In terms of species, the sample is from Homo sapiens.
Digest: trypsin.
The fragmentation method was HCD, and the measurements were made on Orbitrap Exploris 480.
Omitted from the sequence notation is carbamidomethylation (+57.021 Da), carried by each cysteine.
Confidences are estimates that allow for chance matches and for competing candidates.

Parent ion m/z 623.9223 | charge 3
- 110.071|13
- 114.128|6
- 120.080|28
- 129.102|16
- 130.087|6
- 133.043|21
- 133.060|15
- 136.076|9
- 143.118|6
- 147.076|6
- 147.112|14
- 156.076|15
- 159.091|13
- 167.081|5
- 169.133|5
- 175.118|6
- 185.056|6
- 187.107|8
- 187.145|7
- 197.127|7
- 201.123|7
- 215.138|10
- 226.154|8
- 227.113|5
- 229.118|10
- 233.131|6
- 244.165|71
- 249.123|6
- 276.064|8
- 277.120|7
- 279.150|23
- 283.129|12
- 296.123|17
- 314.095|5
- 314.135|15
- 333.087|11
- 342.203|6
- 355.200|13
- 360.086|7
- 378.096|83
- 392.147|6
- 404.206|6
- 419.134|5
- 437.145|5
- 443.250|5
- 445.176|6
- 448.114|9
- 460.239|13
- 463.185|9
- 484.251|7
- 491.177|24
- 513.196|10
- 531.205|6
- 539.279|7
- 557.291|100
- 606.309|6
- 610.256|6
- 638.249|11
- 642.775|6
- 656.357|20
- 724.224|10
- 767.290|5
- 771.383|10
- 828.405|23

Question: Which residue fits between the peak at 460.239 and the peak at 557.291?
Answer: A difference of 97.052 is observed; it matches proline (P), residue mass 97.053.

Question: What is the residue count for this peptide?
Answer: A total of 16 residues.

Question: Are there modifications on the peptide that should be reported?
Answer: Yes - oxidation on M3.

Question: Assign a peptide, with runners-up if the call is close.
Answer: DDM(+15.99)IFEDCGDVPSEPK (0.99)

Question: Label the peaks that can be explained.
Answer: 120.080 is Imm-F, 129.102 is y1-H2O, 130.087 is y1-NH3, 133.043 is Imm-C(cam), 147.112 is y1, 169.133 is int VP-CO, 187.107 is y3^2+, 197.127 is int VP, 226.154 is y2-H2O, 244.165 is y2, 249.123 is int FE-CO, 276.064 is int DC, 277.120 is int FE, 279.150 is y5^2+, 296.123 is int PSE-H2O, 314.095 is b3-CH4SO, 314.135 is int PSE, 333.087 is int DCG, 355.200 is y3-H2O, 360.086 is b3-H2O, 378.096 is b3, 392.147 is int FED, 448.114 is int DCGD, 460.239 is y4, 463.185 is a4, 491.177 is b4, 539.279 is y5-H2O, 557.291 is y5, 610.256 is a5, 638.249 is b5, 656.357 is y6, 767.290 is b6, 771.383 is y7, 828.405 is y8

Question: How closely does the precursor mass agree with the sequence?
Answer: We calculate m/z 623.9221, so the error is +0.3 ppm.